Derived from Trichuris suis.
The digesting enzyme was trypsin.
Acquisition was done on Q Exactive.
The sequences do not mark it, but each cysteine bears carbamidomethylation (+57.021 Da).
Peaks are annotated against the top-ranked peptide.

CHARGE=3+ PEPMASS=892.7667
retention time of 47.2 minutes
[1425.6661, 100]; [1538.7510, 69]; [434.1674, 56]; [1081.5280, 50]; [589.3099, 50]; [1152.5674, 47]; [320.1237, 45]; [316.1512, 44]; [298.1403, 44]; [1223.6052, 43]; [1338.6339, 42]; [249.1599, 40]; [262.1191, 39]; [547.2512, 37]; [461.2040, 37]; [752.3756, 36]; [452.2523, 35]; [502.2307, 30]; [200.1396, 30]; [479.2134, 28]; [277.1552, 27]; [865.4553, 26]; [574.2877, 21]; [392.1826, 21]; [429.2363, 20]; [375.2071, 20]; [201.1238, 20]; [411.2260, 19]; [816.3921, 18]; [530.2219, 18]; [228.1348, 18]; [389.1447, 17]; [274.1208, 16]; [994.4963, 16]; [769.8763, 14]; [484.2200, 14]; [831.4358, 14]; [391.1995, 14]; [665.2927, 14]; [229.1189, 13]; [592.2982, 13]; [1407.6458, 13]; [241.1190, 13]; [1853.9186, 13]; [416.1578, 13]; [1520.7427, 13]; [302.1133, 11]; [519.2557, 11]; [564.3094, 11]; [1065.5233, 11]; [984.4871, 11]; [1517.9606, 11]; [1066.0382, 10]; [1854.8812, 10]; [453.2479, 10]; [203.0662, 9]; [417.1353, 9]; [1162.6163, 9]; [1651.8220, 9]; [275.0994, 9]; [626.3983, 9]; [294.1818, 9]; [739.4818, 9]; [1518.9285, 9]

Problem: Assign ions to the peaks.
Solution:
1425.6661  y(13)
1538.7510  y(14)
434.1674  b(4)
1081.5280  y(9)
589.3099  y(5)
1152.5674  y(10)
320.1237  b(3)
316.1512  internal IDS
298.1403  internal IDS-H2O
1223.6052  y(11)
262.1191  internal FN
547.2512  b(5)
752.3756  y(6)
452.2523  y(4)
200.1396  internal NI-CO
479.2134  internal YIDS
277.1552  y(2)-NH3
865.4553  y(7)
392.1826  internal YID
429.2363  internal IDSI
201.1238  internal SI
530.2219  b(5)-NH3
228.1348  internal NI
994.4963  y(8)
769.8763  y(14)++
391.1995  internal NIY
229.1189  internal ID
1407.6458  y(13)-H2O
416.1578  b(4)-H2O
1520.7427  y(14)-H2O
302.1133  b(3)-H2O
519.2557  a(5)
1065.5233  y(19)++
203.0662  internal DS
417.1353  b(4)-NH3
1651.8220  y(15)
294.1818  y(2)

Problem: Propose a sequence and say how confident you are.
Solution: DGFNIYIDSILSDAASELYHGTFK (99%)

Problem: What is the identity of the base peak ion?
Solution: Identity of m/z 1425.6661: y(13) - the last 13 residues (SDAASELYHGTFK), charge 1+.

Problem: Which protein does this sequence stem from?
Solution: Vitellogenin domain-containing protein (M514_02266, A0A085NKW0), residues 1371 to 1394; it is shared, with other genes numbering 1.

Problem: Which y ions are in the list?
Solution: y2, y4, y5, y6, y7, y8, y9, y10, y11, y13, y14, y15 and y19.